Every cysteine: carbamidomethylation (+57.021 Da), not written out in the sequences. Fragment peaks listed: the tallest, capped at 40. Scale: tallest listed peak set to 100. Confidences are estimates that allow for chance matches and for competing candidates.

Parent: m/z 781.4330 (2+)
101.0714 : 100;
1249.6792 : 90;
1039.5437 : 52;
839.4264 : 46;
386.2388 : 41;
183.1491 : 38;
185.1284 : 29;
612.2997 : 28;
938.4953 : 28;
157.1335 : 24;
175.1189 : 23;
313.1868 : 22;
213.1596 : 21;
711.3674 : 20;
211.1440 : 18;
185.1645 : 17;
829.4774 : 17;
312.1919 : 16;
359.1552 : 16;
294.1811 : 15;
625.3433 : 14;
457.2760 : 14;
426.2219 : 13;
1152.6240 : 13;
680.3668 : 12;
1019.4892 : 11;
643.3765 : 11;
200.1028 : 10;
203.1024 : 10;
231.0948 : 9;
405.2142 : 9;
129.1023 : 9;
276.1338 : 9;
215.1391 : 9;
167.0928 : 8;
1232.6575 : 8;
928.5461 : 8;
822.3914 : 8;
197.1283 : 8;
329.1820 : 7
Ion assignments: y1 (175.1189), y3 (426.2219), y4 (612.2997), y5 (711.3674), y6 (839.4264), y7 (938.4953), y8 (1039.5437), y9 (1152.6240), y10 (1249.6792), y10^2 (625.3433), b2 (185.1284), b3 (313.1868), y11-H2O^2 (680.3668), a2 (157.1335), internal PI-CO (183.1491), internal IT-H2O (197.1283), internal AQ (200.1028), internal PI (211.1440), internal IT (215.1391), internal PIT-H2O (294.1811), internal PIT (312.1919), internal TVQ (329.1820), Q immonium (101.0714)
Ranked matches:
#1 LAQPITVQVWNHR | 99%
PTMs: none; Matched intensity: 74%; Taxon: Mus musculus

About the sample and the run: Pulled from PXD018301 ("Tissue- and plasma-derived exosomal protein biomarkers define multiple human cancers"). Species in the dataset: Homo sapiens and Mus musculus. Sample details: strain: Pan02 (pancreatic cancer cell line); material: exosomes from cell culture supernatant; extract: sequential ultracentrifugation, tryptic digest. The proteins were cleaved with trypsin. Acquired with HCD fragmentation.